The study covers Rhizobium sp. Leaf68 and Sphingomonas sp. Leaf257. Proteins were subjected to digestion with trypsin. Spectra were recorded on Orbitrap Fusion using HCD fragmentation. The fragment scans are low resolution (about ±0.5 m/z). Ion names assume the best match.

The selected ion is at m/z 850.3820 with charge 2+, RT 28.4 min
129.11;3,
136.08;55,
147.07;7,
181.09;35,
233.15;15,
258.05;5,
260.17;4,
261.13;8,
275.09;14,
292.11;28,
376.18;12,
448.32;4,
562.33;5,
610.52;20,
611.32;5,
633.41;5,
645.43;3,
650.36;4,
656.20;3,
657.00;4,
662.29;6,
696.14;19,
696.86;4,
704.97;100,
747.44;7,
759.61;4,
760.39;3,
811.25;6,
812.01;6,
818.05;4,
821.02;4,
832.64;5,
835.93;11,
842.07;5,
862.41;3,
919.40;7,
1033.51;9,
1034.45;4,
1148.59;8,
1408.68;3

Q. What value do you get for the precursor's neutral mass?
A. 1698.749 Da, the result of (m/z minus 1.00728) times 2.

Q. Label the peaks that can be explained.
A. 147.07 is y1 +K, 260.17 is y2 +I, 448.32 is y4 +ST, 562.33 is y5 +N, 633.41 is y6 +A, 747.44 is y7 +N, 862.41 is y8 +D, 919.40 is y9 +G, 1033.51 is y10 +N, 1148.59 is y11 +D, 1408.68 is y13 +PY, 704.97 is y13²⁺, 292.11 is b2 +YQ, 129.11 is y1-H2O, 275.09 is b2-NH3, 650.36 is b5-NH3, 1034.45 is y10 isotope

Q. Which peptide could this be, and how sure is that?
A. YQPYDNGDNANSTIK (prob. 99%)